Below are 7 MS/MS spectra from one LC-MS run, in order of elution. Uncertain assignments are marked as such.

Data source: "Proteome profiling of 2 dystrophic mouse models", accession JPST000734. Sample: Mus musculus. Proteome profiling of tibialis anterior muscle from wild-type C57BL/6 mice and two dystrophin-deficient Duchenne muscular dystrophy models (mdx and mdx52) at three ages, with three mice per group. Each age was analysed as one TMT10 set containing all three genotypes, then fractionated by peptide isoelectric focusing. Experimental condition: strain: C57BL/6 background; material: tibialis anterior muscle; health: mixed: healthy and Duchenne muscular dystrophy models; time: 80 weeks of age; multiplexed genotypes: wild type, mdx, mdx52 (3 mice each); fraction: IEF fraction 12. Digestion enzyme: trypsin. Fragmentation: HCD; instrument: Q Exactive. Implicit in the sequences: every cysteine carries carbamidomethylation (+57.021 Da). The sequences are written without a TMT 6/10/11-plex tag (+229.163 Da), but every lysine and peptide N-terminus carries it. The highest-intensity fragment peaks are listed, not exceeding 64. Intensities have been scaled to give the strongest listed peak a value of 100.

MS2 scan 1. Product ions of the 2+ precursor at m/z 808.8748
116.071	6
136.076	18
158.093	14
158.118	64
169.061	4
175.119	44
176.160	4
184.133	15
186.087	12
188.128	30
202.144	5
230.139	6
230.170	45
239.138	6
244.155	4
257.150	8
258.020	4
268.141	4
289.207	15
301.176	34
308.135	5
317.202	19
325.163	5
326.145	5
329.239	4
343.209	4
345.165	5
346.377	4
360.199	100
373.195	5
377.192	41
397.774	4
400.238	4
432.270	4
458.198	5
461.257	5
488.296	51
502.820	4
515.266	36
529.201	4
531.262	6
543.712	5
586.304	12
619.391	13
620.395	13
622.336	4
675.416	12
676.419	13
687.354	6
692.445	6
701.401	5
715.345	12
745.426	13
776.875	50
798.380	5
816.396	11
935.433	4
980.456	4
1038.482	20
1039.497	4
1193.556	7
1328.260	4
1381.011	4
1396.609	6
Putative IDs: no confident match
Precursor neutral mass: 1615.735 Da

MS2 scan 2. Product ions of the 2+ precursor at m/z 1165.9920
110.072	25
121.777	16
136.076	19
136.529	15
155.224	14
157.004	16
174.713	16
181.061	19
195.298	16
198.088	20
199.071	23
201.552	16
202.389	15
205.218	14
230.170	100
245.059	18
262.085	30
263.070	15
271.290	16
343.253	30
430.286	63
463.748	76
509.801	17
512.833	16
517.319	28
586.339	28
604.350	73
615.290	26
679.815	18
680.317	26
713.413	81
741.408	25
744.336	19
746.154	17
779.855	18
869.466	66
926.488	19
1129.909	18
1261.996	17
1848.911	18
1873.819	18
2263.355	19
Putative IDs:
  LSSSHQGMGDEEAYNM(+15.99)DTN (prob. 0.99)
Precursor neutral mass: 2329.969 Da
Fragment assignments: 110.072 = immonium H | 136.076 = immonium Y | 230.170 = tag ion | 343.253 = b1+ | 430.286 = b2+ | 517.319 = b3+ | 586.339 = b4-H2O+ | 604.350 = b4+ | 615.290 = b10++ | 679.815 = b11++ | 680.317 = b11++ iso1 | 713.413 = a5+ | 741.408 = b5+ | 744.336 = b12++ | 779.855 = b13++ | 869.466 = b6+ | 926.488 = b7+

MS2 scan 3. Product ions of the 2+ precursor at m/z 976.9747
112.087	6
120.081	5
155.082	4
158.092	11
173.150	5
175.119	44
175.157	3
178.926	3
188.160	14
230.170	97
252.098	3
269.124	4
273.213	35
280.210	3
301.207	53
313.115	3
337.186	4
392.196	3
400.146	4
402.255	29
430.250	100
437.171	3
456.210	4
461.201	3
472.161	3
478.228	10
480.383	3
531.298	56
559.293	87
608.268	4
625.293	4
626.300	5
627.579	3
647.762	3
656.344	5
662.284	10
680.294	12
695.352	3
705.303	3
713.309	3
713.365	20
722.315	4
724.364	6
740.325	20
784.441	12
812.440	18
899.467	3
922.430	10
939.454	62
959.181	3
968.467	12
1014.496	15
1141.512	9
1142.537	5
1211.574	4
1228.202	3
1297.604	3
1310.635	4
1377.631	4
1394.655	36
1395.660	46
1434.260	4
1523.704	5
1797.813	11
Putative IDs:
  AEEPGVSDQSVFSSER (prob. 0.99)
Precursor neutral mass: 1951.935 Da
Fragment assignments: 112.087 = immonium R-NH3 | 120.081 = immonium F | 155.082 = PG internal | 158.092 = y1-NH3+ | 175.119 = y1+ | 230.170 = tag ion | 273.213 = a1+ | 301.207 = b1+ | 402.255 = a2+ | 430.250 = b2+ | 456.210 = PGVSD internal | 461.201 = y4-NH3+ | 478.228 = y4+ | 531.298 = a3+ | 559.293 = b3+ | 608.268 = y5-NH3+ | 625.293 = y5+ | 656.344 = b4+ | 695.352 = b5-H2O+ | 713.365 = b5+ | 724.364 = y6+ | 784.441 = a6+ | 812.440 = b6+ | 899.467 = b7+ | 922.430 = y8-NH3+ | 939.454 = y8+ | 968.467 = parent-NH3++ | 1014.496 = b8+ | 1141.512 = y10+ | 1211.574 = b10-H2O+ | 1297.604 = y12+ | 1310.635 = b11-H2O+ | 1377.631 = y13-NH3+ | 1394.655 = y13+ | 1395.660 = y13+ iso1 | 1523.704 = y14+

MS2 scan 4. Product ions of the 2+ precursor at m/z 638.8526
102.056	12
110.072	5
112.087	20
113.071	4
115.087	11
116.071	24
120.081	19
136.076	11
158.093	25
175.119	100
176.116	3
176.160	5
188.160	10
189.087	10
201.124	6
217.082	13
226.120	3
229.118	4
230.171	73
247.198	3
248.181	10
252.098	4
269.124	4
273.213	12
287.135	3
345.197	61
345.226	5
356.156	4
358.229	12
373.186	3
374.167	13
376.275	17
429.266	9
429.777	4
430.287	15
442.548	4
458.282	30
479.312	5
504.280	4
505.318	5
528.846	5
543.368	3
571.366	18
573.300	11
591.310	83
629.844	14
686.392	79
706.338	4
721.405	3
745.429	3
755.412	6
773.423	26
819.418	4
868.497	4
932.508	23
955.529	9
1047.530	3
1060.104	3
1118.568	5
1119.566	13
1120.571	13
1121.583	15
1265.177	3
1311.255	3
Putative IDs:
  DLLDSLSER (prob. 0.99)
Precursor neutral mass: 1275.691 Da
Fragment assignments: 102.056 = immonium E | 112.087 = immonium R-NH3 | 158.093 = y1-NH3+ | 175.119 = y1+ | 189.087 = SE-CO internal | 201.124 = SL internal | 217.082 = SE internal | 229.118 = LD internal | 230.171 = tag ion | 287.135 = y2-NH3+ | 345.197 = b1+ | 373.186 = y3-H2O+ | 374.167 = y3-NH3+ | 430.287 = a2+ | 458.282 = b2+ | 504.280 = y4+ | 543.368 = a3+ | 571.366 = b3+ | 573.300 = y5-H2O+ | 591.310 = y5+ | 629.844 = parent-H2O++ | 686.392 = b4+ | 706.338 = y6+ | 745.429 = a5+ | 755.412 = b5-H2O+ | 773.423 = b5+ | 819.418 = y7+ | 868.497 = b6-H2O+ | 932.508 = y8+ | 955.529 = b7-H2O+

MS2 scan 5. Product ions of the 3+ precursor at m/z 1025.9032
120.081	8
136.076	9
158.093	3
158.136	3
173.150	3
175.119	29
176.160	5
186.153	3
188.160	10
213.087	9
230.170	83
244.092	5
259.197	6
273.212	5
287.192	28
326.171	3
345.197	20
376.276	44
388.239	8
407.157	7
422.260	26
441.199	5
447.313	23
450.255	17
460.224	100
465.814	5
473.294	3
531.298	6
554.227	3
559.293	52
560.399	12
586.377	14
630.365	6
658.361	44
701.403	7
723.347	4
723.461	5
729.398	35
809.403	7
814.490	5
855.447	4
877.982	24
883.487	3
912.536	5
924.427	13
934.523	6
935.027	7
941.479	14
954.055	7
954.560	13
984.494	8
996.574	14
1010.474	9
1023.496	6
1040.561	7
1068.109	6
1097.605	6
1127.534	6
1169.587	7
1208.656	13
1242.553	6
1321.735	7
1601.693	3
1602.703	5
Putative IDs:
  DDVVAPDLDLKDLPDLCYLAK (prob. 0.99)
Precursor neutral mass: 3074.688 Da
Fragment assignments: 136.076 = immonium Y | 213.087 = PD internal | 230.170 = tag ion | 326.171 = PDL internal | 345.197 = b1+ | 376.276 = y1+ | 441.199 = PDLD internal | 447.313 = y2+ | 460.224 = b2+ | 473.294 = KD internal | 531.298 = a3+ | 559.293 = b3+ | 560.399 = y3+ | 586.377 = DLK internal | 630.365 = a4+ | 658.361 = b4+ | 701.403 = a5+ | 723.461 = y4+ | 729.398 = b5+ | 877.982 = b12++ | 883.487 = y5+ | 934.523 = b13++ | 935.027 = b13++ iso1 | 941.479 = b7+ | 954.055 = y12++ | 954.560 = y12++ iso1 | 996.574 = y6+ | 1040.561 = b15++ | 1068.109 = y14++ | 1169.587 = b9+ | 1208.656 = y8+ | 1321.735 = y9+

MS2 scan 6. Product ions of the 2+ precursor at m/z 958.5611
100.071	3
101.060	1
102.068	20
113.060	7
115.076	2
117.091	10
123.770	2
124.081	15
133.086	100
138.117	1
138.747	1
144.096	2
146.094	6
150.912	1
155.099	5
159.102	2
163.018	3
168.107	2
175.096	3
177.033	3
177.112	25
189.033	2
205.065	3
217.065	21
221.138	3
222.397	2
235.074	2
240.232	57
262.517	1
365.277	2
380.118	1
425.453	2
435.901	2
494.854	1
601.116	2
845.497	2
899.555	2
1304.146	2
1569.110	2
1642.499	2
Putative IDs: unknown
Precursor neutral mass: 1915.108 Da

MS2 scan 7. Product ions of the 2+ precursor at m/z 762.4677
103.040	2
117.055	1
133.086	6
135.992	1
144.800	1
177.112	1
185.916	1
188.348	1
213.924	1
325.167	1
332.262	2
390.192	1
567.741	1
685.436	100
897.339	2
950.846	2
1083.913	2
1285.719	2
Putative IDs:
  LGERGPQILGVR (prob. 0.25)
Precursor neutral mass: 1522.921 Da
Fragment assignments: 685.436 = y6+